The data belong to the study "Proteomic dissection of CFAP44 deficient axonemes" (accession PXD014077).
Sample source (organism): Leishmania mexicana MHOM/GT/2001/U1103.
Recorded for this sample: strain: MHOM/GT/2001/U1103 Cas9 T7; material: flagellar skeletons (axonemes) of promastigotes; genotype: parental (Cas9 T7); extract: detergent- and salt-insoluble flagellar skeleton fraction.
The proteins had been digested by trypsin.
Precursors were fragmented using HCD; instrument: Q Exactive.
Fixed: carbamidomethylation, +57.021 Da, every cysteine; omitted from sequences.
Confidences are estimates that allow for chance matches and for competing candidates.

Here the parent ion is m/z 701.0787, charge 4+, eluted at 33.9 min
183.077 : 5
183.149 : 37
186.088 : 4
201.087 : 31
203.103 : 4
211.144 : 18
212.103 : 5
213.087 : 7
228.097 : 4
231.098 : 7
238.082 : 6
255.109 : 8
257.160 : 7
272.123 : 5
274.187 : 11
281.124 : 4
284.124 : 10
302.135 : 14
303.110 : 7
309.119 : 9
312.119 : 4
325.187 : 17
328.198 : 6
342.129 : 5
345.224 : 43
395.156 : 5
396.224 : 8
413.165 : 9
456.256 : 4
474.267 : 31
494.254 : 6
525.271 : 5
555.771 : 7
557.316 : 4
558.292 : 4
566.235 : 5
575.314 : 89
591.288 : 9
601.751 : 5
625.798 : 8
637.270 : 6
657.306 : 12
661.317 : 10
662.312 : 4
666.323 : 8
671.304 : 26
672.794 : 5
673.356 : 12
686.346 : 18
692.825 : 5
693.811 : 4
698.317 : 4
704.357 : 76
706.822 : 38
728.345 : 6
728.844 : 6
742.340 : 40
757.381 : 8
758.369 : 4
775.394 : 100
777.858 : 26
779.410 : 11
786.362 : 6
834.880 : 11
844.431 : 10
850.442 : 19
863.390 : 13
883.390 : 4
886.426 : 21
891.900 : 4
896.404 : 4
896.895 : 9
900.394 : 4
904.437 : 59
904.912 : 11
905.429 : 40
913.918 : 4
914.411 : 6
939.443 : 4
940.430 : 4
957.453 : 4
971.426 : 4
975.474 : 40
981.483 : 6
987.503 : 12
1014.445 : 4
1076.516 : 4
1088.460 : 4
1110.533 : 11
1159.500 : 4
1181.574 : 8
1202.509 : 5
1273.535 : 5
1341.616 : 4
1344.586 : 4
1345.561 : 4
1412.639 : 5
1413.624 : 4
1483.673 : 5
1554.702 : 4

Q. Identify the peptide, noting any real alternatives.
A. PLNAEYRHEACAAANGTAEAETEAVR
Estimated confidence: confident, 99%

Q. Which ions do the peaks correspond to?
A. 274.187 y2, 345.224 y3, 474.267 y4, 575.314 y5, 704.357 y6, 775.394 y7, 904.437 y8, 975.474 y9, 1076.516 y10, 211.144 b2, 325.187 b3, 396.224 b4, 525.271 b5, 844.431 b7, 981.483 b8, 1110.533 b9, 555.771 b9++, 1181.574 b10, 591.288 b10++, 671.304 b11++, 1412.639 b12, 706.822 b12++, 1483.673 b13, 742.340 b13++, 1554.702 b14, 777.858 b14++, 834.880 b15++, 863.390 b16++, 913.918 b17++, 257.160 y2-NH3, 328.198 y3-NH3, 456.256 y4-H2O, 558.292 y5-NH3, 686.346 y6-H2O, 757.381 y7-H2O, 758.369 y7-NH3, 886.426 y8-H2O, 904.912 b17-H2O++, 940.430 b18-H2O++, 183.149 a2, 183.077 internal AE-H2O, 186.088 internal NA, 201.087 internal AE, 203.103 internal ET-CO, 213.087 internal ET-H2O, 231.098 internal ET, 272.123 internal AEA, 284.124 internal TAE-H2O, 302.135 internal TAE, 303.110 internal ACA